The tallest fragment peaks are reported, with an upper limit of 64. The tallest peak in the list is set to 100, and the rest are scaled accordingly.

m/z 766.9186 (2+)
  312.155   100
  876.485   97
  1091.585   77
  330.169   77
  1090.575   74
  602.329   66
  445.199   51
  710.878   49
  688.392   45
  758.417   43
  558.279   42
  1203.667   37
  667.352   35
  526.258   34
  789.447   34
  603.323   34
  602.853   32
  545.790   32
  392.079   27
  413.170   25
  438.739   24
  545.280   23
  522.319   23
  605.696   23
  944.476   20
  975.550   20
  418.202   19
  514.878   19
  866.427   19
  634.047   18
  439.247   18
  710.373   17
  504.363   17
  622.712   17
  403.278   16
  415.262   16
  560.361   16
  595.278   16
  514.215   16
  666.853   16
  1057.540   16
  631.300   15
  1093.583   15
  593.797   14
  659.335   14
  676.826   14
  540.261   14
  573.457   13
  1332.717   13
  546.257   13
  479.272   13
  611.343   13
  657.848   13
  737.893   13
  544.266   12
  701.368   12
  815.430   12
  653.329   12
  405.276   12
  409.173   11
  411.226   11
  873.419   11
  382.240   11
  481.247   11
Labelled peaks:
mz,ion
688.392,y7+
789.447,y8+
876.485,y9+
438.739,y9++
975.550,y10+
1090.575,y11+
545.790,y11++
1203.667,y12+
602.329,y12++
1332.717,y13+
666.853,y13++
710.373,y14++
330.169,b3+
558.279,b5+
479.272,y10-H2O++
657.848,y13-H2O++
701.368,y14-H2O++
312.155,b3-H2O+
540.261,b5-H2O+
1091.585,y11+ 13C
Plausible peptides:
1. LSEIDVSTEGVKGAK, probable
Chemical formula: C65H113N17O25
Theoretical neutral mass: 1531.8094 Da
Matched intensity: 49%
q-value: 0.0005
From protein: EF-hand domain-containing protein (JEQ12_003860, A0A6P3EIF1)
Order not shown by the fragments: E9-K15

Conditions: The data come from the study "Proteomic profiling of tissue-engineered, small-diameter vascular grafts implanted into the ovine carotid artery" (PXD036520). The sample is from Ovis aries. Proteomic profiling of biodegradable small-diameter tissue-engineered vascular grafts explanted from the sheep carotid artery after long-term implantation, to find molecular signatures of graft remodelling or failure. Grafts are compared with intact contralateral carotid arteries from the same animals. The protein sample was treated with trypsin for digestion. Mass spectrometer: timsTOF Pro.